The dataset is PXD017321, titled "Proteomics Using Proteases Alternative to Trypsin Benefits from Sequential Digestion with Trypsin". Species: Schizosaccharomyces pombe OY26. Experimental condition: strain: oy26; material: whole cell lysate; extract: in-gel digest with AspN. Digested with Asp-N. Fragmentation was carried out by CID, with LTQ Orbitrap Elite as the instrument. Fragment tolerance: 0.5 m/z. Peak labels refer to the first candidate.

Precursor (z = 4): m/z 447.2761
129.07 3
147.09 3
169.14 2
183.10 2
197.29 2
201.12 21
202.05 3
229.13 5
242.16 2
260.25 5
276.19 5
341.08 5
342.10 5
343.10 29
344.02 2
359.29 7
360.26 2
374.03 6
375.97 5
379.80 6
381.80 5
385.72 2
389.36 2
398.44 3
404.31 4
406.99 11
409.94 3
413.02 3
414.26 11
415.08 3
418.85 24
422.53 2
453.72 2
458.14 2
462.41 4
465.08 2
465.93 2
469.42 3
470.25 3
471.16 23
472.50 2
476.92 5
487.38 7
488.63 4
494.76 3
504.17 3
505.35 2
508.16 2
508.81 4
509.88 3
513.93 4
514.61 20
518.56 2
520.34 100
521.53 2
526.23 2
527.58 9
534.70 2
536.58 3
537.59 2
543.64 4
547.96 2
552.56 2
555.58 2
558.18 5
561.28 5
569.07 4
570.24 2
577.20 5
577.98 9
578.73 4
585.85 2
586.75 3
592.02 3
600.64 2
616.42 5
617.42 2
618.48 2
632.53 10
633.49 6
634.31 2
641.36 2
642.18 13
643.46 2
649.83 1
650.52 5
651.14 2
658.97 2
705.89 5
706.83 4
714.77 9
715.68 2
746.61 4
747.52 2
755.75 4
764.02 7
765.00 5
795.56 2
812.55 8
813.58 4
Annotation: 147.09 (y_1) | 260.25 (y_2) | 359.29 (y_3) | 487.38 (y_4) | 616.42 (y_5) | 812.55 (y_7) | 406.99 (y_7++) | 577.98 (y_10++) | 642.18 (y_11++) | 520.34 (y_13+++) | 229.13 (b_2) | 632.53 (b_5) | 714.77 (b_12++) | 201.12 (a_2) | 471.16 (y_8++ or y_12+++) | 527.58 (y_9++ or b_9-H2O++) | 360.26 (y_3 isotope) | 617.42 (y_5 isotope) | 633.49 (b_5 isotope) | 813.58 (y_7 isotope)
Sequence: DLFKKTLKPVEQVLK
Confidence in the match: confident, 99%
Alternative assignments: none in contention
Elemental formula: C84H144N20O22; Calculated mass: 1785.0764 Da; Mass error: -0.6 ppm; Bonds covered: 9 of 14; Source protein: Endoplasmic reticulum chaperone BiP (bip1, P36604); Position in protein: 338-352; Taxon: Schizosaccharomyces pombe